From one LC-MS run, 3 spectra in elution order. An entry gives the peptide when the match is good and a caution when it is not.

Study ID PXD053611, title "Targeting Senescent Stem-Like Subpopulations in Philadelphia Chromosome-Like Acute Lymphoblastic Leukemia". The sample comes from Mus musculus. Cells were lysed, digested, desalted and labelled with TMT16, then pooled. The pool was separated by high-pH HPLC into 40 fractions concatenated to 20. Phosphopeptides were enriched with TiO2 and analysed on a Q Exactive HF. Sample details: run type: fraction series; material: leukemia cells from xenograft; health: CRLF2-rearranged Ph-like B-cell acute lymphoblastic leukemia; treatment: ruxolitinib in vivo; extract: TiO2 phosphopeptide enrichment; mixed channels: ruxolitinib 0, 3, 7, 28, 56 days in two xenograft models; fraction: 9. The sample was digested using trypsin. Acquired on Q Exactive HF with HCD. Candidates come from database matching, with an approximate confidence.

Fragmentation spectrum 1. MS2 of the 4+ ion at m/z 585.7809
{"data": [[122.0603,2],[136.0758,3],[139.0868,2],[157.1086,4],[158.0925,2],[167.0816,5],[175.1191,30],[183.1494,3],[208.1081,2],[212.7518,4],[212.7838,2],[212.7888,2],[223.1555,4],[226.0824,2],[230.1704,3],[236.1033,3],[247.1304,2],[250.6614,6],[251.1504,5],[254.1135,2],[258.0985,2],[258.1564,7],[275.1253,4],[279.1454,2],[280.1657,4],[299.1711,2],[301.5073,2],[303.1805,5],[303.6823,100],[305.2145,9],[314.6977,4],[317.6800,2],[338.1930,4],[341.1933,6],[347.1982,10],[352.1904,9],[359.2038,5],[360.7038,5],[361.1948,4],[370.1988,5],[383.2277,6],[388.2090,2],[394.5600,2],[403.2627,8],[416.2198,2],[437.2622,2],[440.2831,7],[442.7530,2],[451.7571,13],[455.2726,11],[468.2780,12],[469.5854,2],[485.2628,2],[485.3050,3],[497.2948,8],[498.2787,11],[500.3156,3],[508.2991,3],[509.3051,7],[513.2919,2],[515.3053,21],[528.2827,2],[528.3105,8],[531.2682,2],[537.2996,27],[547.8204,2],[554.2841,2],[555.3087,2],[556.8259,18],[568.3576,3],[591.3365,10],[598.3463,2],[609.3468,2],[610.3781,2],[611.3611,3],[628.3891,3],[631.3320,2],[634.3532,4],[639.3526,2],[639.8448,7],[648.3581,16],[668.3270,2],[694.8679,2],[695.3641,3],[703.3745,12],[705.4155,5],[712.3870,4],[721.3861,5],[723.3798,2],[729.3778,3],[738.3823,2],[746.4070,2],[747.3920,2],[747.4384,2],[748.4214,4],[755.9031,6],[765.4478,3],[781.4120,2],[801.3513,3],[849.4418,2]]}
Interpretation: (+304.21)-YS(+79.97)PSQNS(+79.97)PIHHIPSRR
Confidence: fairly high, 95%
Other possibilities: (+304.21)-YSPS(+79.97)QNS(+79.97)PIHHIPSRR (very low, 5%)
Peak identities (best match): Imm-Y (136.08); y1-H2O (157.11); y1-NH3 (158.09); y1 (175.12); internal IH-CO (223.16); internal HH-CO (247.13); internal IH (251.15); y4++ (258.16); internal HH (275.13); y7+++ (301.51); intact tag (305.21); y5++ (314.70); internal PSR (341.19); y6++ (383.23); internal IHH (388.21); a1 (440.28); y7-H2O++ (442.75); y7++ (451.76); b1 (468.28); internal PIHH (485.26); y4-H2O (497.29); y4-NH3 (498.28); y8++ (508.30); y4 (515.31); b2-H3PO4 (537.30); y9-H2O++ (547.82); y9++ (556.83); y10-H3PO4++ (591.34); internal PIHHI (598.35); y5-H2O (610.38); y5-NH3 (611.36); y5 (628.39); b3-H3PO4 (634.35); y11-H3PO4++ (648.36); y12-H3PO4++ (712.39); b4-H3PO4 (721.39); y6-H2O (747.44); y6-NH3 (748.42); y13-H3PO4++ (755.90); y6 (765.45); b4-H2O (801.35); b5-H3PO4 (849.44)

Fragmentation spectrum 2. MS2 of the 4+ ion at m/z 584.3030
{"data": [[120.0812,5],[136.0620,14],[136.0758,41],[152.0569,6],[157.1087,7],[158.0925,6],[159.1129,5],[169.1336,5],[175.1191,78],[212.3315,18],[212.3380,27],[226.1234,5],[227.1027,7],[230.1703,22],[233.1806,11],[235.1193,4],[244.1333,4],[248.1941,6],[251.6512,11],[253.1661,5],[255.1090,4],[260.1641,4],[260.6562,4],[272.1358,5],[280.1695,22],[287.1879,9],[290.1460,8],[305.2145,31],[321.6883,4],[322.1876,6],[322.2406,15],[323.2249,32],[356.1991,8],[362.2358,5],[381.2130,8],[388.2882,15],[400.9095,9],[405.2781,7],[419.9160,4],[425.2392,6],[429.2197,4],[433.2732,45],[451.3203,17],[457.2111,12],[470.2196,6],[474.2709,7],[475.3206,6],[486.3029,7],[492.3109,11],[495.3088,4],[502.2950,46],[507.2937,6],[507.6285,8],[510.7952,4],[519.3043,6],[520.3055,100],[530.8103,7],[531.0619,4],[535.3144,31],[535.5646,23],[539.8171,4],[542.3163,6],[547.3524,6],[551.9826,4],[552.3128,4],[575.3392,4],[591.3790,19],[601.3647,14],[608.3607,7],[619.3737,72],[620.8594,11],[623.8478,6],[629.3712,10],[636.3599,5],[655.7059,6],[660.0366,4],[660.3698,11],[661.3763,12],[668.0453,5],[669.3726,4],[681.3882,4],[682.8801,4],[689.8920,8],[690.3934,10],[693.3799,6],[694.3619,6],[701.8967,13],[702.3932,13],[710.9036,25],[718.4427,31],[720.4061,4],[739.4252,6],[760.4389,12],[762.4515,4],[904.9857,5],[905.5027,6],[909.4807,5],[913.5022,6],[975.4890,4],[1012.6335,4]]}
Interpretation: (+304.21)-QSVVY(+79.97)GGK(+304.21)ST(+79.97)IRDR
Confidence: low, 45%
Other possibilities: (+304.21)-QSVVY(+79.97)GGK(+304.21)S(+79.97)TIRDR (very low, 25%); (+304.21)-QSVVYGGK(+304.21)S(+79.97)T(+79.97)IRDR (very low, 25%)
Peak identities (best match): Imm-Y (136.08); y1-H2O (157.11); y1-NH3 (158.09); y1 (175.12); y2-H2O (272.14); y4++ (280.17); y2 (290.15); intact tag (305.21); y5-H3PO4++ (321.69); a1 (405.28); y3-NH3 (429.22); b1 (433.27); a2 (492.31); b2-H2O (502.30); b2 (520.31); internal GGK(+304.21) (547.35); a3 (591.38); b3-H2O (601.36); b3 (619.37); b4 (718.44)

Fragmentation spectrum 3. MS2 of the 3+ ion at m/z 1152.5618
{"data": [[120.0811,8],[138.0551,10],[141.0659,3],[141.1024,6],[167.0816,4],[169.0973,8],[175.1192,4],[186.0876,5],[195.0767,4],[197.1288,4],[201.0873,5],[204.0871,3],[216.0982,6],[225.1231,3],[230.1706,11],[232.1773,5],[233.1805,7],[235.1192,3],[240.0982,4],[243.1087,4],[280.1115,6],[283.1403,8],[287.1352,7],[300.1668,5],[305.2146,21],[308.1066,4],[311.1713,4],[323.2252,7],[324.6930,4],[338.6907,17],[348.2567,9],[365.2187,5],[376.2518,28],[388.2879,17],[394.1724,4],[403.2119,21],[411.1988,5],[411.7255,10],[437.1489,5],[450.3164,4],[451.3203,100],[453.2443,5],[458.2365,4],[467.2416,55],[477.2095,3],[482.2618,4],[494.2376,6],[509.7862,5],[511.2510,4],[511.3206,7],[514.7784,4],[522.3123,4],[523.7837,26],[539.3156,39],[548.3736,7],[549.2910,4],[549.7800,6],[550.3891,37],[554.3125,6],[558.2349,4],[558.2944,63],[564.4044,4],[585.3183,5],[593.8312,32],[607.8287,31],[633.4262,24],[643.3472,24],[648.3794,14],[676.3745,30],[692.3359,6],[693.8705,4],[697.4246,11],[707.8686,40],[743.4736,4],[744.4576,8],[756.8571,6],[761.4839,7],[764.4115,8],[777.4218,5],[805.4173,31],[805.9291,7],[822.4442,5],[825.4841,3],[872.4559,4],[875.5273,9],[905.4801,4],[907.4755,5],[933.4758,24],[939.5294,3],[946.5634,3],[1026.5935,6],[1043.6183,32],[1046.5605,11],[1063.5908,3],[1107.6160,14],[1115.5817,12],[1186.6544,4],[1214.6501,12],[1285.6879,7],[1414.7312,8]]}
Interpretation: [+304.2071]-AYHEQLS[+79.9663]VAEITNAC[+58.0055]FEPANQM[+15.9949]VK[+304.2071]
Confidence: fairly high, 90%
Peak identities: Imm-F (120.08); internal PA-CO (141.10); internal PA (169.10); internal NA (186.09); internal AE (201.09); internal TN (216.10); internal NQ (243.11); internal PAN (283.14); internal TNA (287.14); intact tag (305.21); b3++ (338.69); a1 (348.26); b1 (376.25); b4++ (403.21); internal PANQ (411.20); y1 (451.32); b5-H2O++ (458.24); b5++ (467.24); a2 (511.32); b6-H2O++ (514.78); y7-CH4SO++ (522.31); b6++ (523.78); b2 (539.32); y2 (550.39); y7++ (554.31); internal YHEQ (558.23); b7-H3PO4++ (558.29); b8-H3PO4++ (607.83); y3-CH4SO (633.43); b9-H3PO4++ (643.35); a3 (648.38); b3 (676.37); b9++ (692.34); y3 (697.42); b10-H3PO4++ (707.87); b10++ (756.86); y4-CH4SO (761.48); b11-H3PO4++ (764.41); a4 (777.42); b4 (805.42); y4 (825.48); y5-CH4SO (875.53); a5 (905.48); b14-H3PO4++ (907.48); b5 (933.48); y5 (939.53); y6-CH4SO (946.56); y7-CH4SO (1043.62); b6 (1046.56); y7 (1107.62); b7-H3PO4 (1115.58); b8-H3PO4 (1214.65); b9-H3PO4 (1285.69); b10-H3PO4 (1414.73)